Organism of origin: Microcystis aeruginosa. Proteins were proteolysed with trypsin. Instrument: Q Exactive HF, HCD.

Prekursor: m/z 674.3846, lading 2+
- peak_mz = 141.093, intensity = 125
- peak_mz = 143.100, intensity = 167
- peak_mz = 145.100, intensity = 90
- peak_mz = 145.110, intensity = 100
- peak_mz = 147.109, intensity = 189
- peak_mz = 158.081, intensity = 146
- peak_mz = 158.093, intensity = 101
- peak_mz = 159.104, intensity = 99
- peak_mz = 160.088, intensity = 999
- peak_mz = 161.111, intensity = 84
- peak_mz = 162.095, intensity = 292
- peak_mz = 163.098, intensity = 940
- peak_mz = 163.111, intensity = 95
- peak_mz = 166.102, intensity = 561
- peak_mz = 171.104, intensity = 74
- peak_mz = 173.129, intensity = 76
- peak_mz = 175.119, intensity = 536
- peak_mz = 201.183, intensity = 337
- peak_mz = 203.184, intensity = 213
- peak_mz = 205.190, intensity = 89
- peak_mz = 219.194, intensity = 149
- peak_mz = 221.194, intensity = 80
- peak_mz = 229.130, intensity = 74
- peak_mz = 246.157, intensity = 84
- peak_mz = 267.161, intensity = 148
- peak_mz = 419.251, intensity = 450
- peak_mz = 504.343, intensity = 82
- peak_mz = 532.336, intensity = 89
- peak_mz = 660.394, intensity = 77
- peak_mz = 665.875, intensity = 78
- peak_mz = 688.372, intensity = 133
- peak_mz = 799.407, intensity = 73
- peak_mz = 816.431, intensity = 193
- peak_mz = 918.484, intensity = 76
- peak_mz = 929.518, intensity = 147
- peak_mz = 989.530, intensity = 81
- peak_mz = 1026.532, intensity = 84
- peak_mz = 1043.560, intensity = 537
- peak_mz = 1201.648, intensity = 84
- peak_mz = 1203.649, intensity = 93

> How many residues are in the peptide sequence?
A total of 10 residues.

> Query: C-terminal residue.
R, that is, arginine.

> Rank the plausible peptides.
- (itraq8)-NIQSGNAIAR: 99%

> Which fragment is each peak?
158.093 y1-17, 175.119 y1, 229.130 y2-17, 246.157 y2, 419.251 b1, 504.343 a2, 532.336 b2, 660.394 b3, 665.875 p-17^2+, 688.372 y7, 799.407 y8-17, 816.431 y8, 918.484 b6, 929.518 y9, 989.530 b7

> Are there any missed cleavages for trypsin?
The peptide contains none.

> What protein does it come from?
DNA replication and repair protein (recF, B0JVK5), residues 43 to 52.